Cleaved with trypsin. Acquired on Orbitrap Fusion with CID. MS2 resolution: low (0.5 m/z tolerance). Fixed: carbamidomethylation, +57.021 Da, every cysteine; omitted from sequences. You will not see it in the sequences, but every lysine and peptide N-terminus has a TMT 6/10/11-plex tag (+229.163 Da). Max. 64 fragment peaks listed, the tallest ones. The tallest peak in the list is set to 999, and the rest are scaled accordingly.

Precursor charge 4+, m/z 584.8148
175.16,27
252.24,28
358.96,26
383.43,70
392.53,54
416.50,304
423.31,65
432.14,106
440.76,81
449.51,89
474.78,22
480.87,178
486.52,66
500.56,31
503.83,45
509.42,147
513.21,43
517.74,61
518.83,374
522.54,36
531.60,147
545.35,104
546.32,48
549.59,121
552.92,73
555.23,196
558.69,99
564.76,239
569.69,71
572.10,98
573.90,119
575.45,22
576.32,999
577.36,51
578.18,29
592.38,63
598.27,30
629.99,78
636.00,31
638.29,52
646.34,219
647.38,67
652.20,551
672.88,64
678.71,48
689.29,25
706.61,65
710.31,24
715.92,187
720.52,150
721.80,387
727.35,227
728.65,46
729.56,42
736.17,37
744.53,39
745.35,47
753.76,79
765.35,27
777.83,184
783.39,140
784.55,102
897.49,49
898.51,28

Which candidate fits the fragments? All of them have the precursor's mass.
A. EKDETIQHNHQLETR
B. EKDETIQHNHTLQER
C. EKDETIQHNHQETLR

EKDETIQHNHTLQER, labeled B. Matching the b and y ions to the spectrum gives 20 for A, 25 for B and 20 for C.

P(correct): 99%
Assigned peaks: 652.20 b7++; 721.80 b14+++; 518.83 b9+++; 416.50 b3++; 646.34 y5; 777.83 b9++; 480.87 b4++ or b8+++; 720.52 b8++; 531.60 b5++; 783.39 y6; 432.14 y3; 545.35 y4; 449.51 y7++; 647.38 y5 M+1; 517.74 y8++; 638.29 y10++; 897.49 y7; 546.32 y4 M+1; 898.51 y7 M+1; 175.16 y1; 765.35 y6-H2O